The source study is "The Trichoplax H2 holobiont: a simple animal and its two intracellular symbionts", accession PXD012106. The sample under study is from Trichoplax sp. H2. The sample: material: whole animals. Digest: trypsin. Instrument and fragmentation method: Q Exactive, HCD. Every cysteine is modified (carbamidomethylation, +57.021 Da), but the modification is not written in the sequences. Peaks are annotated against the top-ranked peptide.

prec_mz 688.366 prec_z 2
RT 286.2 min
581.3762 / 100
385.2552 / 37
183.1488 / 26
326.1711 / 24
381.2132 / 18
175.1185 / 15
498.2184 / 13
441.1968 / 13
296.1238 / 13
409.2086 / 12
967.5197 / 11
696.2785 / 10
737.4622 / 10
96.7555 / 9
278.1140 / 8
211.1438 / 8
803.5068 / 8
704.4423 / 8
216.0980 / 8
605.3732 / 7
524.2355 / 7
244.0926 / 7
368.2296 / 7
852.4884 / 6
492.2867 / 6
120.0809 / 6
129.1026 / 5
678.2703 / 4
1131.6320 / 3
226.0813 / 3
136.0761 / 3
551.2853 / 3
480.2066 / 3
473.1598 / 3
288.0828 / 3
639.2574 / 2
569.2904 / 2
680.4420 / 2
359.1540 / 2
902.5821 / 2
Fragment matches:
  581.38 y5
  385.26 y3
  183.15 int. PI-CO
  326.17 int. PID
  381.21 a4
  175.12 y1
  498.22 int. PIDDG
  441.20 int. PIDD
  296.12 b3
  409.21 b4
  967.52 y9
  696.28 b7
  737.46 y7
  278.11 b3-H2O
  211.14 int. PI
  524.24 b5
  368.23 y3-NH3
  852.49 y8
  678.27 b7-H2O
  288.08 int. DDG
  639.26 b6
  680.44 y6
Proposed peptide: [Gln->pyro-Glu]-QSPIDDGVPVPIR [99%]
Modifications: cyclisation to pyroglutamate on the N-terminus
Chemical formula: C61H98N16O20
Monoisotopic mass: 1374.7143 Da
Bonds covered: 8 of 12
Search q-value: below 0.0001
Neutral mass: 1374.717 Da
Stretches of unproven order: Q1-P3, P9-V10, P11-I12